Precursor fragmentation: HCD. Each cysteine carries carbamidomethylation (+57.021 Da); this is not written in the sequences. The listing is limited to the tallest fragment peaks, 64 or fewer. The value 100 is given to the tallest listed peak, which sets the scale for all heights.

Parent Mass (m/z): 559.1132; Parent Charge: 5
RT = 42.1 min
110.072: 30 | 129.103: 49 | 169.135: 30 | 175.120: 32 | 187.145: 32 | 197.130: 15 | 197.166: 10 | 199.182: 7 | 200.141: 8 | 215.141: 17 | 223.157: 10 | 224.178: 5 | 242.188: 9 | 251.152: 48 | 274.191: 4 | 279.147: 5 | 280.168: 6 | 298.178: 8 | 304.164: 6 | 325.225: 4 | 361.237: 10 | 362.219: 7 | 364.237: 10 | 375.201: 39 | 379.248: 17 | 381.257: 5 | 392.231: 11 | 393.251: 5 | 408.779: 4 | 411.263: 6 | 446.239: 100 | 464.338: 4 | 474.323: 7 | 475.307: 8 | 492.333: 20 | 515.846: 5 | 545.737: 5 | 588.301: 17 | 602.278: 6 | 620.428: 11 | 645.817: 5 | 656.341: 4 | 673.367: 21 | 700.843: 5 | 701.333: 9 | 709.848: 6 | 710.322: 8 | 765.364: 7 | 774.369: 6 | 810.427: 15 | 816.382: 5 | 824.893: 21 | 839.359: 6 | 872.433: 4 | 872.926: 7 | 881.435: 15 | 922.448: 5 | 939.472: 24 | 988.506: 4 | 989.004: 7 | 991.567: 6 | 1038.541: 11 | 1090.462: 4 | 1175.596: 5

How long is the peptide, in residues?
24 amino acid residues.

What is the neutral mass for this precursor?
The calculation (m/z − 1.00728) × 5 returns 2790.530 Da.

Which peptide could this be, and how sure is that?
KIHLKPVTLLTEQDHVEHNLAAER
Probability: 0.99

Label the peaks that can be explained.
110.072 -> immonium H; 169.135 -> internal PV-CO; 175.120 -> y1; 187.145 -> internal TL-CO; 197.130 -> internal PV; 215.141 -> internal TL; 223.157 -> internal IH-CO; 224.178 -> b2-H2O; 242.188 -> b2; 251.152 -> internal IH; 280.168 -> y5++; 298.178 -> internal PVT; 304.164 -> y2; 325.225 -> internal KPV; 361.237 -> b3-H2O; 362.219 -> b3-NH3; 364.237 -> internal IHL; 375.201 -> y3; 379.248 -> b3; 408.779 -> b7++; 411.263 -> internal PVTL; 446.239 -> y4; 464.338 -> a4; 474.323 -> b4-H2O; 475.307 -> b4-NH3; 492.333 -> b4; 515.846 -> b9++; 588.301 -> y10++; 620.428 -> b5; 645.817 -> y11++; 656.341 -> y6-NH3; 673.367 -> y6; 700.843 -> y12-H2O++; 701.333 -> y12-NH3++; 709.848 -> y12++; 765.364 -> y13-H2O++; 774.369 -> y13++; 810.427 -> y7; 816.382 -> y14-NH3++; 824.893 -> y14++; 872.433 -> y15-H2O++; 872.926 -> y15-NH3++; 881.435 -> y15++; 922.448 -> y8-NH3; 939.472 -> y8; 988.506 -> y17++; 989.004 -> y17++ isotope; 991.567 -> b17++; 1038.541 -> y9; 1175.596 -> y10